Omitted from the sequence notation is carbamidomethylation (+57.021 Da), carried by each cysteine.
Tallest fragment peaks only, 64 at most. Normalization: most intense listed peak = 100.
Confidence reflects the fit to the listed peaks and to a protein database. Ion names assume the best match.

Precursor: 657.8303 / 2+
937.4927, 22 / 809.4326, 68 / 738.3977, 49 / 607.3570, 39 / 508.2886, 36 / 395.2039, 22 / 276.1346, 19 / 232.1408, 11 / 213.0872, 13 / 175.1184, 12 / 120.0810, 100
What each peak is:
y1	175.12
y2	232.14
y3	395.20
y4	508.29
y5	607.36
y6	738.40
y7	809.43
y8	937.49
b2-H2O	213.09
internal-FQ	276.13
imm. F	120.08
Peptide: ETFQAMVLYGR (confident)
Mods: none; Monoisotopic mass: 1313.6438 Da; Error: +1.7 ppm; Share of listed intensity explained: 100%; Cleavages seen: 8 of 10; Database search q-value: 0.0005; Measured neutral mass: 1313.646 Da; Termini: one end was not made by the enzyme; Order not shown by the fragments: E1-F3

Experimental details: Organism(s): Rattus norvegicus. Conditions of this sample: method: nanoLC-MS/MS, data-dependent acquisition, label-free. For digestion, trypsin was used.